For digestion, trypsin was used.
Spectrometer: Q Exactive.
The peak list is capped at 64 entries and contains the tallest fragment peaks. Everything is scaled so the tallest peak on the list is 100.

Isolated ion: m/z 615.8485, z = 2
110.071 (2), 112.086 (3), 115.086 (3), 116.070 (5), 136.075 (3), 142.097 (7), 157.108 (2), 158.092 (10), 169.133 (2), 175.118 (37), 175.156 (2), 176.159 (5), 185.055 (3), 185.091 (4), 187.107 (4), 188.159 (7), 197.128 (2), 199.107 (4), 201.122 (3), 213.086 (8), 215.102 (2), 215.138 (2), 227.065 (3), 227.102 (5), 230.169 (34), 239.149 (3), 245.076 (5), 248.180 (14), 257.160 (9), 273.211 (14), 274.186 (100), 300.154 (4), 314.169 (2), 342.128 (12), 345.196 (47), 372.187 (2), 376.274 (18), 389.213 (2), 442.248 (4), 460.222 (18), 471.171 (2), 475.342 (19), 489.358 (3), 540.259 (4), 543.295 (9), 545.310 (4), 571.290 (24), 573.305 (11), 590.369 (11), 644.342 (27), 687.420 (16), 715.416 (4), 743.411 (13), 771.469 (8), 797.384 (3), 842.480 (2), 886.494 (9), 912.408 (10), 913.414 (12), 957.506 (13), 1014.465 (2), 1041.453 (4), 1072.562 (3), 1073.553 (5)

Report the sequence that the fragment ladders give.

Converting the precursor at m/z 615.8485 (2+) to neutral mass gives 1229.682 Da.

y series (read from the C-terminus; start 19.018, water plus a proton):
y1 175.118: +156.100 = R
y2 274.186: +99.068 = V
y3 389.213: +115.027 = D
y(n) 771.469: +382.256 = residues left unassigned
y(n) 886.494: +115.025 = D
MH+ - last y ion: 344.20 = possibly D, after taking off the terminal +229.16

From a start of one proton (1.007), the b ions read from the N-terminal end:
b1 345.196: +344.189 = possibly D, after taking off the terminal +229.16
b2 460.222: +115.026 = D
b3 573.305: +113.083 = L/I
b4 644.342: +71.037 = A
b5 743.411: +99.069 = V
b6 842.480: +99.069 = V
b7 957.506: +115.026 = D
End of the b ladder to MH+ - H2O: 255.17 = a gap, perhaps R + V

The steps fix {344.189}DLAVVDVR, where a mass stands for residues that they leave open. Mass does not tell L from I, so L stands for either.

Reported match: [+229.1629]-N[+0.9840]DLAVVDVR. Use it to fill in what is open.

Gap 344.189 -> [+229.1629]-N[+0.9840] (344.190)
Calculated mass 1229.682 Da; observed 1229.682 Da.

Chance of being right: 0.99
Fragment ions:
* 112.086 = immonium R-NH3
* 157.108 = y1-H2O+
* 158.092 = y1-NH3+
* 175.118 = y1+
* 187.107 = internal VD-CO
* 215.102 = internal VD
* 230.169 = whole tag
* 257.160 = y2-NH3+
* 274.186 = y2+
* 300.154 = internal DLA
* 314.169 = internal VVD
* 345.196 = b1+
* 372.187 = y3-NH3+
* 389.213 = y3+
* 460.222 = b2+
* 545.310 = a3+
* 573.305 = b3+
* 644.342 = b4+
* 715.416 = a5+
* 743.411 = b5+
* 771.469 = y7+
* 842.480 = b6+
* 886.494 = y8+
* 957.506 = b7+